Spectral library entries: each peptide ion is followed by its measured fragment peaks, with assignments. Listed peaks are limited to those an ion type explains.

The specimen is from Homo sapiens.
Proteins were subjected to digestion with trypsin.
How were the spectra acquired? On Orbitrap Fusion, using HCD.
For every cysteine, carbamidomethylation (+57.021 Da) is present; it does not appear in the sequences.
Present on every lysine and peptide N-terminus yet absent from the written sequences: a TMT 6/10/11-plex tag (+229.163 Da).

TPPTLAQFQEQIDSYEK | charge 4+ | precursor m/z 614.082
	add_peak(101.07, 0.07) "imm(Q)"
	add_peak(102.05, 0.06) "imm(E)"
	add_peak(120.08, 0.18) "imm(F)"
	add_peak(136.08, 0.38) "imm(Y)"
	add_peak(200.10, 0.07) "int. AQ"
	add_peak(230.17, 0.17) "cleaved tag"
	add_peak(240.10, 0.07) "int. QE-H2O"
	add_peak(244.16, 0.05) "y2-H2O++"
	add_peak(258.11, 0.10) "int. QE"
	add_peak(276.13, 0.10) "int. QF"
	add_peak(331.22, 0.11) "b1"
	add_peak(376.28, 1.00) "y1"
	add_peak(387.17, 0.06) "int. FQE-H2O"
	add_peak(405.18, 0.05) "int. FQE"
	add_peak(487.31, 0.08) "y2-H2O"
	add_peak(505.32, 0.57) "y2"
	add_peak(533.24, 0.06) "int. QFQE"
	add_peak(608.36, 0.23) "b4-H2O"
	add_peak(626.37, 0.31) "b4"
	add_peak(668.38, 0.20) "y3"
	add_peak(739.46, 0.29) "b5"
	add_peak(755.41, 0.31) "y4"
	add_peak(810.49, 0.19) "b6"
	add_peak(852.43, 0.07) "y5-H2O"
	add_peak(870.44, 0.37) "y5"
	add_peak(938.55, 0.19) "b7"
	add_peak(983.52, 0.08) "y6"
	add_peak(1085.62, 0.10) "b8"
Reliability: 0.99

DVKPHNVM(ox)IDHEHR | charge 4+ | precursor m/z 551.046
	add_peak(110.07, 0.23) "imm(H)"
	add_peak(175.12, 0.88) "y1"
	add_peak(230.17, 0.26) "cleaved tag"
	add_peak(289.64, 0.20) "y4++"
	add_peak(312.18, 0.35) "y2"
	add_peak(345.88, 0.21) "b5+++"
	add_peak(383.90, 1.00) "b6+++"
	add_peak(401.27, 0.38) "b3++"
	add_peak(416.92, 0.33) "b7+++"
	add_peak(441.22, 0.16) "y3"
	add_peak(449.79, 0.11) "b4++"
	add_peak(465.93, 0.30) "b8+++"
	add_peak(518.32, 0.67) "b5++"
	add_peak(535.05, 0.60) "precursor-CH4SO++++"
	add_peak(535.30, 0.76) "precursor-CH4SO++++ 13C"
	add_peak(535.55, 0.63) "precursor-CH4SO++++ 13C2"
	add_peak(546.54, 0.13) "precursor-H2O++++"
	add_peak(546.79, 0.18) "precursor-NH3++++"
	add_peak(547.04, 0.18) "precursor-NH3++++ 13C"
	add_peak(575.34, 0.58) "b6++"
	add_peak(578.28, 0.48) "y4"
	add_peak(624.88, 0.22) "b7++"
	add_peak(630.67, 0.09) "b12+++"
	add_peak(693.31, 0.39) "y5"
	add_peak(698.40, 0.09) "b8++"
	add_peak(806.39, 0.33) "y6"
	add_peak(812.44, 0.18) "b10++"
	add_peak(889.43, 0.31) "y7-CH4SO"
	add_peak(953.42, 0.11) "y7"
Reliability: 0.99

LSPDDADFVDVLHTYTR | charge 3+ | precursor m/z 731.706
	add_peak(110.07, 0.13) "imm(H)"
	add_peak(120.08, 0.53) "imm(F)"
	add_peak(136.08, 0.02) "imm(Y)"
	add_peak(175.12, 0.06) "y1"
	add_peak(187.07, 0.03) "int. DA"
	add_peak(187.11, 0.03) "int. VD-CO"
	add_peak(215.10, 0.02) "int. VD"
	add_peak(230.17, 0.10) "cleaved tag"
	add_peak(235.11, 0.03) "int. DF-CO"
	add_peak(239.11, 0.02) "int. HT"
	add_peak(263.10, 0.03) "int. DF"
	add_peak(302.10, 0.03) "int. DDA"
	add_peak(328.11, 0.05) "int. PDD"
	add_peak(330.17, 0.04) "y5-H2O++"
	add_peak(339.17, 0.09) "y5++"
	add_peak(343.25, 0.07) "b1"
	add_peak(362.17, 0.05) "int. DFV"
	add_peak(395.71, 0.03) "y6++"
	add_peak(430.29, 0.18) "b2"
	add_peak(439.23, 0.06) "y3"
	add_peak(502.76, 0.03) "y8++"
	add_peak(514.18, 0.04) "int. PDDAD"
	add_peak(540.28, 0.21) "y4"
	add_peak(642.37, 0.14) "b4"
	add_peak(659.33, 0.03) "y5-H2O"
	add_peak(660.31, 0.03) "y5-NH3"
	add_peak(677.34, 0.40) "y5"
	add_peak(726.03, 0.03) "precursor-NH3+++"
	add_peak(757.39, 0.37) "b5"
	add_peak(790.42, 0.31) "y6"
	add_peak(828.43, 0.09) "b6"
	add_peak(872.46, 0.03) "y7-NH3"
	add_peak(889.49, 0.19) "y7"
	add_peak(925.44, 0.03) "b7-H2O"
	add_peak(943.46, 1.00) "b7"
	add_peak(986.50, 0.02) "y8-H2O"
	add_peak(987.50, 0.03) "y8-H2O 13C"
	add_peak(1004.52, 0.50) "y8"
	add_peak(1062.53, 0.04) "a8"
	add_peak(1090.53, 0.24) "b8"
	add_peak(1103.58, 0.18) "y9"
	add_peak(1189.59, 0.03) "b9"
	add_peak(1250.66, 0.05) "y10"
	add_peak(1304.62, 0.18) "b10"
	add_peak(1365.67, 0.02) "y11"
	add_peak(1403.69, 0.05) "b11"
	add_peak(1516.77, 0.03) "b12"
Reliability: 0.99

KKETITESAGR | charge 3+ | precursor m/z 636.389
	add_peak(112.09, 0.08) "imm(R-NH3)"
	add_peak(158.09, 0.13) "y1-NH3"
	add_peak(175.12, 0.37) "y1"
	add_peak(215.11, 0.07) "y2-NH3"
	add_peak(230.17, 0.42) "cleaved tag"
	add_peak(390.21, 0.44) "y4"
	add_peak(472.85, 0.11) "b2++"
	add_peak(537.37, 0.26) "b3++"
	add_peak(587.89, 0.17) "b4++"
	add_peak(620.30, 0.15) "y6"
	add_peak(630.39, 0.47) "precursor-H2O+++"
	add_peak(630.72, 1.00) "precursor-NH3+++"
	add_peak(644.43, 0.13) "b5++"
	add_peak(660.87, 0.15) "y10++"
	add_peak(694.96, 0.13) "b6++"
	add_peak(733.38, 0.08) "y7"
	add_peak(759.48, 0.61) "b7++"
	add_peak(803.00, 0.25) "b8++"
	add_peak(834.43, 0.23) "y8"
	add_peak(838.51, 0.16) "b9++"
	add_peak(839.02, 0.18) "b9++ 13C"
	add_peak(867.02, 0.65) "b10++"
Reliability: 0.99